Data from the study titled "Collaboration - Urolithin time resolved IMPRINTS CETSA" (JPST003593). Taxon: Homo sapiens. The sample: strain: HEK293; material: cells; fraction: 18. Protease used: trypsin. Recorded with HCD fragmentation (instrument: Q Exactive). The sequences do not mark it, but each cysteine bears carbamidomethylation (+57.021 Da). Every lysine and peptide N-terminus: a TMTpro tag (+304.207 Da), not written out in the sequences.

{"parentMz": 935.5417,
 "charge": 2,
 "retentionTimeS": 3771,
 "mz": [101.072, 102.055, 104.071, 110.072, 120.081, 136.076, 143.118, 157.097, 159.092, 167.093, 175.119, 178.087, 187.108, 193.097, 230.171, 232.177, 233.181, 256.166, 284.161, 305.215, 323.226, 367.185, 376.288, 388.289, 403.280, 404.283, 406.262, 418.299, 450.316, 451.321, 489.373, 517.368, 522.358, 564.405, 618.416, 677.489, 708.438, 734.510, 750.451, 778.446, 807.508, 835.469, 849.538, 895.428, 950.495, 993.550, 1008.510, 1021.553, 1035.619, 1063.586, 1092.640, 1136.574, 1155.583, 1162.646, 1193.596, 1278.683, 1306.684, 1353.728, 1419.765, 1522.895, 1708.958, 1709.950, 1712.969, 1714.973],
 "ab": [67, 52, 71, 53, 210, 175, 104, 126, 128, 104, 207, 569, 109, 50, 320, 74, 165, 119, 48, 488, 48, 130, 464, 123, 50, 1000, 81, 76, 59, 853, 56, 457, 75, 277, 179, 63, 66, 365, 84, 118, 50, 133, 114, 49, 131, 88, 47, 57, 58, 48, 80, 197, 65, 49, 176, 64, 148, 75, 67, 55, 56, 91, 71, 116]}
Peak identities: 451.321 y1 +K | 564.405 y2 +I | 677.489 y3 +L | 734.510 y4 +G | 849.538 y5 +D | 1035.619 y6 +W | 1092.640 y7 +G | 1353.728 y9 +TC | 404.283 b1 +V | 517.368 b2 +I | 618.416 b3 +T | 778.446 b4 +C | 835.469 b5 +G | 1021.553 b6 +W | 1136.574 b7 +D | 1193.596 b8 +G | 1306.684 b9 +L | 1419.765 b10 +I | 376.288 a1 | 489.373 a2 | 750.451 a4 | 993.550 a6 | 1278.683 a9 | 159.092 imm W | 305.215 cleaved tag
Interpretation: VITCGWDGLIK
Confidence in the match: almost certain, 99%
Elemental formula: C73[13C]14H142N16[15N]4O22S; Calculated monoisotopic mass: 1869.0679 Da; Precursor error: +0.5 ppm; Matched intensity: 58%; Organism: Homo sapiens; Precursor neutral mass: 1869.069 Da